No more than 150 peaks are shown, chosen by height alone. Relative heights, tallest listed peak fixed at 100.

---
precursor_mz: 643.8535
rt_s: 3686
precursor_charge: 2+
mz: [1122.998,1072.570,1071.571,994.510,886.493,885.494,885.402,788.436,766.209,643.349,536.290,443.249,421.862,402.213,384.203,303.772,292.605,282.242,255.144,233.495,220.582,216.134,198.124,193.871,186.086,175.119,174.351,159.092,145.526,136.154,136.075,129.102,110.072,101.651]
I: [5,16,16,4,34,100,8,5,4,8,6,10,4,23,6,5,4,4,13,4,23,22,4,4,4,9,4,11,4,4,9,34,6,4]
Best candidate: SKWPWQVSLR
Match probability: 0.90
Next best: none
Formula: C61H91N17O14 | Calculated monoisotopic mass: 1285.6931 Da | Precursor error: -0.5 ppm | Bonds covered: 4 of 9 | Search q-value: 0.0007 | Order not fixed by the main ion series: S1-K2, W5-L9
Annotated peaks: y1 175.12, y6 788.44, y7 885.49, y7 2+ 443.25, y8 1071.57, y8 2+ 536.29, b2 216.13, b3 402.21, b2-H2O 198.12, b3-H2O 384.20, imm W 159.09, y7 iso1 886.49, y8 iso1 1072.57

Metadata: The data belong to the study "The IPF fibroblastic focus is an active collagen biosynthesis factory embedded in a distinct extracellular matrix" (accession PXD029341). Sample: Homo sapiens. The sample: material: lung tissue, laser capture microdissected; clinical group: idiopathic pulmonary fibrosis. Cleaved with trypsin. Tandem mass spectra were obtained on Q Exactive HF by means of HCD fragmentation.